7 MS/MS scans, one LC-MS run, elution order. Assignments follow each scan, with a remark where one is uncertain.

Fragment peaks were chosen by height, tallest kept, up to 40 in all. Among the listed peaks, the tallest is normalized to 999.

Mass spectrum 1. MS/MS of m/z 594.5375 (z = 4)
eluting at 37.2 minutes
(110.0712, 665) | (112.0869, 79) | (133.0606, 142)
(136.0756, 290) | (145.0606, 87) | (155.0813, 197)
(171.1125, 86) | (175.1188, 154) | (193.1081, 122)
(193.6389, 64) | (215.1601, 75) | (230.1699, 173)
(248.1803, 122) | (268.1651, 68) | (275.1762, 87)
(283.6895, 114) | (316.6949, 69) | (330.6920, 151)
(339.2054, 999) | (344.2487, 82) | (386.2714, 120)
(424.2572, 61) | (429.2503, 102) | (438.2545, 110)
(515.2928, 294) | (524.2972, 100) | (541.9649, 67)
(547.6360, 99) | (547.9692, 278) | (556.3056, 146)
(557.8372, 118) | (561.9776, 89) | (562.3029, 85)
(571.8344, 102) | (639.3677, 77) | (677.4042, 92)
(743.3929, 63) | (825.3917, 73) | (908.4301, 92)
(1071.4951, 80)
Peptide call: no confident match
Neutral mass: 2374.121 Da

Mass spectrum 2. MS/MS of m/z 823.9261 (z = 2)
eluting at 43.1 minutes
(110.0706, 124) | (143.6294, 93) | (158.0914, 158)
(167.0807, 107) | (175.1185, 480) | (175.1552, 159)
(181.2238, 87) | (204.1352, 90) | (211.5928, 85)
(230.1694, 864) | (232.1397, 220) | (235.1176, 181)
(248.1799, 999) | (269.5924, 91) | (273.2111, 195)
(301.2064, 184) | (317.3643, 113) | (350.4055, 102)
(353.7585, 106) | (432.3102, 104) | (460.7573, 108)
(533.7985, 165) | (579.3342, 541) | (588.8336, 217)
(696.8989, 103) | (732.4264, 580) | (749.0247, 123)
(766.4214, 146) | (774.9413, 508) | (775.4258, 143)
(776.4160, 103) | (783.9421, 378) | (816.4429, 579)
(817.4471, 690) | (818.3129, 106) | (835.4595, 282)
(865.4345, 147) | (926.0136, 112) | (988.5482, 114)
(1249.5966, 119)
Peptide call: unassigned
Neutral mass: 1645.838 Da

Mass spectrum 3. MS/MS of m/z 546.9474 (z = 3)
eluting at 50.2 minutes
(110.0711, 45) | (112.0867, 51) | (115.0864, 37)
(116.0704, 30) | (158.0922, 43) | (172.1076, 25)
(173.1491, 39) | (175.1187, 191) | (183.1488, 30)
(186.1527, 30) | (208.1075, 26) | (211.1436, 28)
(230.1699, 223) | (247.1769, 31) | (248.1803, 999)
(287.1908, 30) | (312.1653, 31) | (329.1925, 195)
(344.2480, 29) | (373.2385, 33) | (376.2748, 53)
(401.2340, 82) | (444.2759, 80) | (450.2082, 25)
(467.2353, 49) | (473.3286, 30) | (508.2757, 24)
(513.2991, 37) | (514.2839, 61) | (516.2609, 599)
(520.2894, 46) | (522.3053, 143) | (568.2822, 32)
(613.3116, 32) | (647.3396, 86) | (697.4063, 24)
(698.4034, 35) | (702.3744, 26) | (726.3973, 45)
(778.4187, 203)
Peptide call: no peptide assigned
Neutral mass: 1637.820 Da

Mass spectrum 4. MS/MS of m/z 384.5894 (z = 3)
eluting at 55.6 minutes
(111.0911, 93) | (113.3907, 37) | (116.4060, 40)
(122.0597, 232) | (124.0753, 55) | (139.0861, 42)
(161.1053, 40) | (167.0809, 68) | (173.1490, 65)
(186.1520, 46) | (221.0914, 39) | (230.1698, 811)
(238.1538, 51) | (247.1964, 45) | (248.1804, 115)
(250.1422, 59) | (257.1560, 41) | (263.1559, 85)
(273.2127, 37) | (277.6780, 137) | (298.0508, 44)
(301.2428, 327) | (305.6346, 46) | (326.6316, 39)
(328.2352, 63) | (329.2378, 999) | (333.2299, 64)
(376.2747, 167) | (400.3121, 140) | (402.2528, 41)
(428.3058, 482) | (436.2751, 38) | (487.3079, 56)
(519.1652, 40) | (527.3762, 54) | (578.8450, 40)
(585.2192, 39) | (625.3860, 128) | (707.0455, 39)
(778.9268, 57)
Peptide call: no confident match
Neutral mass: 1150.746 Da

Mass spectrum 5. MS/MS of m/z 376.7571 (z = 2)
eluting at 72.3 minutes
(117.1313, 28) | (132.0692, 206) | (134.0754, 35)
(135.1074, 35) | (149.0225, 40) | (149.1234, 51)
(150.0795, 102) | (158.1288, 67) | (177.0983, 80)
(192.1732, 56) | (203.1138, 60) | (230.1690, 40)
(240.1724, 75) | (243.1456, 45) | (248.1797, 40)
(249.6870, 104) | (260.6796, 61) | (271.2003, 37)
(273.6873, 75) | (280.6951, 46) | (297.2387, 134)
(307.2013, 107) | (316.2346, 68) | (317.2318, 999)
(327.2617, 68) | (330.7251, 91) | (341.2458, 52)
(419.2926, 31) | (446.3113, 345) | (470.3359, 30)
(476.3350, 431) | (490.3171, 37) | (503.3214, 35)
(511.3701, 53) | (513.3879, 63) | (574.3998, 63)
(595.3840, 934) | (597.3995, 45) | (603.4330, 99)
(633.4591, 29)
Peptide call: unassigned
Neutral mass: 751.500 Da

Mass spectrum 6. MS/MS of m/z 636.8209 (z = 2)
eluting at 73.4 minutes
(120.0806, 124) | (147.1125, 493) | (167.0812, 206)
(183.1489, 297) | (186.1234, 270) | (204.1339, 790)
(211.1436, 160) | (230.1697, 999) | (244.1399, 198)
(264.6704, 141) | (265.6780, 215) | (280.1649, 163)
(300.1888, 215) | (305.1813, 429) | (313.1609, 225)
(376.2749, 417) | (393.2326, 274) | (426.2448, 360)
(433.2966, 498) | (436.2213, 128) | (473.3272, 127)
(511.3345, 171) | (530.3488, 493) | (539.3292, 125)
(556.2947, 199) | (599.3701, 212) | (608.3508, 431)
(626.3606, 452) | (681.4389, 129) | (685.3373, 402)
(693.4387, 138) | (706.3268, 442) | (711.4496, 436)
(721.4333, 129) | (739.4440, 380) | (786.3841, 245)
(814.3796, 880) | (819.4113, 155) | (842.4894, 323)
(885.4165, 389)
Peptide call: no peptide assigned
Neutral mass: 1271.627 Da

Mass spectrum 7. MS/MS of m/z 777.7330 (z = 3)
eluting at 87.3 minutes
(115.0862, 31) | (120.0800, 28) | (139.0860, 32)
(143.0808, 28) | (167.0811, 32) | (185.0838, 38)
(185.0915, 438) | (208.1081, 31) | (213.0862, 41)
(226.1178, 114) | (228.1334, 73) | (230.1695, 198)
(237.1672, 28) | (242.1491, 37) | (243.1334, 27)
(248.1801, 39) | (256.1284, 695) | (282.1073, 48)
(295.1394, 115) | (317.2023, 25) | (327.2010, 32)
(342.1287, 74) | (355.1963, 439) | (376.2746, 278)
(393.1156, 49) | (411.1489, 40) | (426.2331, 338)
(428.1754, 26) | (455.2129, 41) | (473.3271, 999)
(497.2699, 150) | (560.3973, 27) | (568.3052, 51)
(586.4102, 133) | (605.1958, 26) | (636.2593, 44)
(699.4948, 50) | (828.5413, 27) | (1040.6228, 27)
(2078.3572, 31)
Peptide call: no confident match
Neutral mass: 2330.177 Da

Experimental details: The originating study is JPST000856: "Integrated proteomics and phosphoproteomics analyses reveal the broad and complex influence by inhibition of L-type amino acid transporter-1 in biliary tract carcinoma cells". The biological material was derived from Homo sapiens. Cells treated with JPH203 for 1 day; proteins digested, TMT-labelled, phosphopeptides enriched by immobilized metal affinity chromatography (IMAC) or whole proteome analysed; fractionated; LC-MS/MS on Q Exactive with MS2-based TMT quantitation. Conditions of this sample: strain: HuCCT1; material: biliary tract cancer cells; extract: IMAC phosphopeptide enrichment. The peptides come from proteins digested with trypsin. Data were collected on Q Exactive.